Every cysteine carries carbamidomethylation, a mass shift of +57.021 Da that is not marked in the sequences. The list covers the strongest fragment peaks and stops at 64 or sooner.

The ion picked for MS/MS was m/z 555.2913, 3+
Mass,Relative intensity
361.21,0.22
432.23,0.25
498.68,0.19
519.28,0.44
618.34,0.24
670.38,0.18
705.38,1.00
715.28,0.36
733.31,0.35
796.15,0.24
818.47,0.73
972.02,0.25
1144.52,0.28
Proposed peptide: FDIDANGILSVSAVDK (0.90)
Theoretical neutral mass: 1662.8465 Da
Precursor error: +3.4 ppm
Share of listed intensity explained: 63%
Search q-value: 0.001
Observed mass: 1662.852 Da
Residues the ladder does not order: F1-G7, S12-A13, V14-K16
Peaks accounted for:
ion	m/z
y3	361.21
y5	519.28
y6	618.34
y7	705.38
b7	733.31
y8	818.47

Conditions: Sample organism: Arabidopsis thaliana. Experimental condition: strain: Col-0; time: 2.5 weeks growth; medium: soil, 16 hour photoperiod. Proteins were subjected to digestion with trypsin. Instrument: Q Exactive.